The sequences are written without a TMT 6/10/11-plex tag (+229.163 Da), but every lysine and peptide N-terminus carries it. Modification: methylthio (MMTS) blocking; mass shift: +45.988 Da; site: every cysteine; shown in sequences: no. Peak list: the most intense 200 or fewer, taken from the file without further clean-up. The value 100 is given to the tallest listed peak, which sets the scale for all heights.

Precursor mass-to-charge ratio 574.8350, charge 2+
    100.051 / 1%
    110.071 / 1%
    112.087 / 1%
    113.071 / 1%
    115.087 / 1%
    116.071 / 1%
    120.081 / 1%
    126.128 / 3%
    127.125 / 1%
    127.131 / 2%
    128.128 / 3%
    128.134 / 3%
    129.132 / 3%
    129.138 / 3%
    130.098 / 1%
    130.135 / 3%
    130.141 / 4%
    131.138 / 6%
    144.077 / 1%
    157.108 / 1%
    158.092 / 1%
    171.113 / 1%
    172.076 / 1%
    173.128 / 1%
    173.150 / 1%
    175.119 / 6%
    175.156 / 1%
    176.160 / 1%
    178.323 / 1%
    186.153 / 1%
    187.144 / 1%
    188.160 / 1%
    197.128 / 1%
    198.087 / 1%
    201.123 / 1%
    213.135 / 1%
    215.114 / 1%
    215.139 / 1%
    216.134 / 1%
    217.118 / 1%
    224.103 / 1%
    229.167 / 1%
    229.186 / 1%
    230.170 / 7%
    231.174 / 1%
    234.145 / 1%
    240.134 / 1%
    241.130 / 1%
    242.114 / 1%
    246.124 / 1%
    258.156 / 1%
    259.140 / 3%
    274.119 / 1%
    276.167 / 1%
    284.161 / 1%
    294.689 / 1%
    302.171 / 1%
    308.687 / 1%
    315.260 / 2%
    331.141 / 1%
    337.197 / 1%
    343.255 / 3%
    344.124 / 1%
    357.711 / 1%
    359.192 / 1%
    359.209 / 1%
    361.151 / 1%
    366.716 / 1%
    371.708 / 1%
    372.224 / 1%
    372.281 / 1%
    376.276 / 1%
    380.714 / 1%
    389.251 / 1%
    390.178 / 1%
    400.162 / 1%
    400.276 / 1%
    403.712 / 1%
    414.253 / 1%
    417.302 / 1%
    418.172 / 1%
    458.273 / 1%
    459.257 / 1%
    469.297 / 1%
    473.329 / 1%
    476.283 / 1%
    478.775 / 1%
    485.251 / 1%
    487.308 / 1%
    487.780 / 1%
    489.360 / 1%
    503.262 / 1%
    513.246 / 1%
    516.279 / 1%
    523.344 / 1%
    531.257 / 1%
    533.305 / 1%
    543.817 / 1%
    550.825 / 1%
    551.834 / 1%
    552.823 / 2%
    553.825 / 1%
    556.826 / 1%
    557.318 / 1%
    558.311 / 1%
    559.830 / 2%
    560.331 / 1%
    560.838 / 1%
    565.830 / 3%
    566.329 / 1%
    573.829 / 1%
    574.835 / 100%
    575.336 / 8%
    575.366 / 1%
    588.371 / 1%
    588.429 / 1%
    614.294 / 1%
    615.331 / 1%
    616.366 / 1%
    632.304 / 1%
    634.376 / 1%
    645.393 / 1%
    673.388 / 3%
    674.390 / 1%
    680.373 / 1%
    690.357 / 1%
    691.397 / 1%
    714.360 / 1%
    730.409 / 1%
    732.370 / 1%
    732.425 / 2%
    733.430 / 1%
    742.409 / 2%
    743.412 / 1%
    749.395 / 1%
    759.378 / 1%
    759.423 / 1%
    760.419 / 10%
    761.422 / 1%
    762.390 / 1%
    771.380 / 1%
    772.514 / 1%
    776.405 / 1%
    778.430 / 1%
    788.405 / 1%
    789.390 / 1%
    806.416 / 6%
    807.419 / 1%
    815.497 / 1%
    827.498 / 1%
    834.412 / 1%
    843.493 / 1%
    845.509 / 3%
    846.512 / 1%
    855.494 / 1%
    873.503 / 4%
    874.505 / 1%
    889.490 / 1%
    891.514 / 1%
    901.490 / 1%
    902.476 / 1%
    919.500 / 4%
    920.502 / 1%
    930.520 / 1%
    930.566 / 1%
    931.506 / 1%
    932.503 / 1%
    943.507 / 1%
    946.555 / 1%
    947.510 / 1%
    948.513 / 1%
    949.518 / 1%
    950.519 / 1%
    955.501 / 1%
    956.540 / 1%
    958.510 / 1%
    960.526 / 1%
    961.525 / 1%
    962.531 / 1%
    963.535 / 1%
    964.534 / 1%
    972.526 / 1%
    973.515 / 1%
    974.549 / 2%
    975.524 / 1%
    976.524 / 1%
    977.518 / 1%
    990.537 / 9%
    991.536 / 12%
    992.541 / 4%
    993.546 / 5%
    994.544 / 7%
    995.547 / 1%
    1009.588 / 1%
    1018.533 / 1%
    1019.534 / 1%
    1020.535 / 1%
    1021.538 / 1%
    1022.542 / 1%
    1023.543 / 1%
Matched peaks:
175.12 → y1 +R
276.17 → y2 +T
389.25 → y3 +I
476.28 → y4 +S
533.31 → y5 +G
680.37 → y6 +F
749.40 → y7 +S[Dehydrated]
806.42 → y8 +G
403.71 → y8²⁺
343.26 → b1 +L
400.28 → b2 +G
469.30 → b3 +S[Dehydrated]
616.37 → b4 +F
673.39 → b5 +G
760.42 → b6 +S
873.50 → b7 +I
974.55 → b8 +T
157.11 → y1-H2O
158.09 → y1-NH3
258.16 → y2-H2O
259.14 → y2-NH3
372.22 → y3-NH3
458.27 → y4-H2O
459.26 → y4-NH3
516.28 → y5-NH3
732.37 → y7-NH3
788.41 → y8-H2O
789.39 → y8-NH3
742.41 → b6-H2O
855.49 → b7-H2O
956.54 → b8-H2O
315.26 → a1
372.28 → a2
588.37 → a4
645.39 → a5
732.43 → a6
845.51 → a7
946.56 → a8
565.83 → p-H2O²⁺
574.84 → p²⁺
173.13 → internal SI-CO
187.14 → internal IT-CO
197.13 → internal IT-H2O
201.12 → internal SI
215.14 → internal IT
274.12 → internal GS[Dehydrated]F
284.16 → internal SIT-H2O
302.17 → internal SIT
331.14 → internal GS[Dehydrated]FG
359.19 → internal GSIT
361.15 → internal S[Dehydrated]FGS
112.09 → imm(R-NH3)
120.08 → imm(F)
230.17 → tag ion
126.13 → reporter ion
127.13 → reporter ion
127.13 → reporter ion
128.13 → reporter ion
128.13 → reporter ion
129.13 → reporter ion
129.14 → reporter ion
130.14 → reporter ion
130.14 → reporter ion
131.14 → reporter ion
231.17 → tag ion+i
566.33 → p-H2O²⁺+i
575.34 → p²⁺+i
674.39 → b5+i
733.43 → a6+i
743.41 → b6-H2O+i
761.42 → b6+i
807.42 → y8+i
846.51 → a7+i
874.51 → b7+i
Possible identities:
- LGS[Dehydrated]FGSITR (prob. 90%)
PTMs: dehydration on S3
Elemental formula: C49[13C]4H86N13[15N]O14
Monoisotopic mass: 1147.6552 Da
Bonds covered: 8 of 8
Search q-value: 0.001
From protein: Filamin-C (Flnc, Q8VHX6)
Position in protein: 2232-2240
Taxon: Mus musculus
Measured neutral mass: 1147.655 Da

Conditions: This one is from Mus musculus. Conditions of this sample: strain: C57BL/6J; material: quadriceps muscle; extract: TiO2 phosphopeptide enrichment (acetyl-lysine flow-through); sex: male; mixed groups: young, aged, aged + Corylin, pooled reference. The digest was prepared with trypsin. The experiment used Orbitrap Fusion Lumos as its mass spectrometer.